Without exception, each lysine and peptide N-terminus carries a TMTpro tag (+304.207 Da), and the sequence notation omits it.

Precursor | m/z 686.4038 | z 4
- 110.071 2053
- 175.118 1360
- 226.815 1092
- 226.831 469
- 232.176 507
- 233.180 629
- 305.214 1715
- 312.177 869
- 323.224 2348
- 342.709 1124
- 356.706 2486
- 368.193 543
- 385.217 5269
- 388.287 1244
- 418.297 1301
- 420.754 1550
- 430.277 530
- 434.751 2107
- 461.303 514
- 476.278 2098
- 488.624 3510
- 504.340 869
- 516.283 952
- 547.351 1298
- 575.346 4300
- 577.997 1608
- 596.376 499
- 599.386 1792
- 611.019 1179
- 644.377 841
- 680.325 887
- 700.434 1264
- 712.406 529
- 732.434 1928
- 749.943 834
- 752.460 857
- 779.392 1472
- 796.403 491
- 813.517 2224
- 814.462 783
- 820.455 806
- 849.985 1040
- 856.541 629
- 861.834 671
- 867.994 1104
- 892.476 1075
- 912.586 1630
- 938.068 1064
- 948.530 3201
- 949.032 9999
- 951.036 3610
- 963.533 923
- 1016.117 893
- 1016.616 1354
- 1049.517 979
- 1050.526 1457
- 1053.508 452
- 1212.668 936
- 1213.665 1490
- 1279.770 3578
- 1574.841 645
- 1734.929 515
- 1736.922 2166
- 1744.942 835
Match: GNVHGVYKPGNVVLTPTILR
Est. probability: 90%
Alternatives: n/a
Modifications: only the fixed ones | Chemical formula: C113[13C]14H210N30[15N]4O32 | Theoretical neutral mass: 2741.6201 Da | Explained intensity: 49% | Observed mass: 2741.586 Da | Termini: one end was not made by the enzyme | Order not shown by the fragments: G1-N2, P9-N11, P16-L19
Explained peaks: y(1) 175.118, y(5) 599.386, y(6) 700.434, y(7) 813.517, y(8) 912.586, y(12) 1279.770, y(13)(2+) 856.541, y(14)(2+) 938.068, y(16)(2+) 1016.117, b(2) 476.278, b(3) 575.346, b(4) 712.406, b(4)(2+) 356.706, b(5)(2+) 385.217, b(6)(2+) 434.751, b(7)(2+) 516.283, b(8)(2+) 732.434, b(8)(3+) 488.624, b(11)(3+) 577.997, b(12)(3+) 611.019, a(3) 547.351, int(PGNV) 368.193, int(YK) 596.376, int(GVYK) 752.460, imm(H) 110.071, whole tag 305.214, y(16)(2+) iso1 1016.616

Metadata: The peptides come from proteins digested with trypsin. The mass spectrometer used for acquisition was Orbitrap Fusion Lumos.